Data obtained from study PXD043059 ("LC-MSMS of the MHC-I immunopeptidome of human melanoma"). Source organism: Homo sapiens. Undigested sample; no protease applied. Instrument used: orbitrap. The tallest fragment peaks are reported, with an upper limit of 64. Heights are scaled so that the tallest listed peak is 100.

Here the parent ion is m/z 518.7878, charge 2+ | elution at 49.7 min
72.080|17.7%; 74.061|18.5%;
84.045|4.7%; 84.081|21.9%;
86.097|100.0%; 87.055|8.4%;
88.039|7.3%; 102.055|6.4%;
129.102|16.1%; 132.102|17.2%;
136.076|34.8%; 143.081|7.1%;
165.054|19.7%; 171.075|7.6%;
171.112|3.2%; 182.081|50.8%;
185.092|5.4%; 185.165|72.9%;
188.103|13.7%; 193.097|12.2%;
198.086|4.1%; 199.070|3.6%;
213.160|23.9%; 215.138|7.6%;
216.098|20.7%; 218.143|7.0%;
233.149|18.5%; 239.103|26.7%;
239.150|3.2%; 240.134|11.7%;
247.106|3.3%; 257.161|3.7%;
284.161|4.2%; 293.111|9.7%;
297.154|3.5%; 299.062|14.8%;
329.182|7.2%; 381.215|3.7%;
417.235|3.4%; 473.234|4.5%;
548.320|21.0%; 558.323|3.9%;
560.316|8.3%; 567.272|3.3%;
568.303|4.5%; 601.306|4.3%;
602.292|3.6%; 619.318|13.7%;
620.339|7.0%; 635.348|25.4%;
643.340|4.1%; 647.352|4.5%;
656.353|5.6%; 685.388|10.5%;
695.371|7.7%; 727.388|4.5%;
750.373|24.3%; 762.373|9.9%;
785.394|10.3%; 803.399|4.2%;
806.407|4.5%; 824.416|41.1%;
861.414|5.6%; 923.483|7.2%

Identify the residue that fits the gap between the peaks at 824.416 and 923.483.
Here the gap is 99.067, a match for valine (V) with its residue mass of 99.068.

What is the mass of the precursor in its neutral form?
1035.561 Da, calculated as (m/z − 1.00728) × 2.

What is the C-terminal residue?
Tyrosine, written Y.

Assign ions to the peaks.
imm. V 72.080, imm. E-H2O 84.045, imm. K-NH3 84.081, imm. L/I 86.097, imm. E 102.055, imm. Y 136.076, int(LG) 171.112, y1 182.081, a2 185.165, int(SQ-CO) 188.103, int(SQ-H2O) 198.086, b2 213.160, int(SQ) 216.098, y2 239.103, int(SQL) 329.182, int(EKSQ) 473.234, y5 567.272, b6 685.388, y6 695.371, y7-H2O 806.407, y7 824.416, y8 923.483

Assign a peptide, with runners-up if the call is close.
LVEKSQLGY, confident

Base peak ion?
The annotation at m/z 86.097 is imm. L/I, which stands for the immonium ion of leucine or isoleucine.

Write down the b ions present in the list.
b2 and b6.

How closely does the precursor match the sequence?
The computed m/z is 518.7873; the error is therefore +1.0 ppm.